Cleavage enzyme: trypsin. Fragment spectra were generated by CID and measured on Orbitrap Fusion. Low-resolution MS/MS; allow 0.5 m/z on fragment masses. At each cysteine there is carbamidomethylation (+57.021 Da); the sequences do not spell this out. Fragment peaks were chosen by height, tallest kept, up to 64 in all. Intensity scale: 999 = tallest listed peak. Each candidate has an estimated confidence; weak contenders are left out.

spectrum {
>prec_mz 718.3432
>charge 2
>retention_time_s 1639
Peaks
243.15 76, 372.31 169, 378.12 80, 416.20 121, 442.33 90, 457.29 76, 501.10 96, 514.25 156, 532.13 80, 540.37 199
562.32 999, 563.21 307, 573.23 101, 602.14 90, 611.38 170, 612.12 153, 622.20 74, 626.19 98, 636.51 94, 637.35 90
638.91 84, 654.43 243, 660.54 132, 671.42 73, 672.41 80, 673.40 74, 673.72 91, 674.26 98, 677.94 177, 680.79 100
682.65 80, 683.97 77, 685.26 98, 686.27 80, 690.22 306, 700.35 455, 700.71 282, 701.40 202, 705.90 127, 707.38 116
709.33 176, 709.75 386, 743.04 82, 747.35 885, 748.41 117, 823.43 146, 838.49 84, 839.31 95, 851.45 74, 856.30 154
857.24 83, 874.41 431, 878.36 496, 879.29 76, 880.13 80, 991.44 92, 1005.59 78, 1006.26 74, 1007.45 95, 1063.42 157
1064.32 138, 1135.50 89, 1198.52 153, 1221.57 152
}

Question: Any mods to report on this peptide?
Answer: No.

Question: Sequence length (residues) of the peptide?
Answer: Number of residues: 16.

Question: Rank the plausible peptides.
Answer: LTSAGGAMGQPSGSSK - high, 99%

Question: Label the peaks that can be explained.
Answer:
| m/z | ion |
|---|---|
| 378.12 | y4 |
| 562.32 | y6 |
| 563.21 | y6 M+1 |
| 611.38 | y14++ |
| 671.42 | b8-H2O |
| 672.41 | y7-H2O |
| 690.22 | y7 |
| 709.75 | prec-H2O++ |
| 747.35 | y8 |
| 748.41 | y8 M+1 |
| 856.30 | b10-H2O |
| 857.24 | b10-H2O M+1 |
| 874.41 | b10 |
| 878.36 | y9 |
| 879.29 | y9 M+1 |
| 1063.42 | y12 |
| 1221.57 | y14 |

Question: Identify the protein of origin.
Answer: Peroxin-5 (AB1Y20_000450, A0AB34K6H2), residues 438 to 453.

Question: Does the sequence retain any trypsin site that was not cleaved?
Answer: Missed sites: 0.

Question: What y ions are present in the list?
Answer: y4, y6, y7, y8, y9, y12 and y14.

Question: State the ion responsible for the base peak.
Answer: The identity of the m/z 562.32 peak is y6: the last 6 residues (PSGSSK), charge 1+.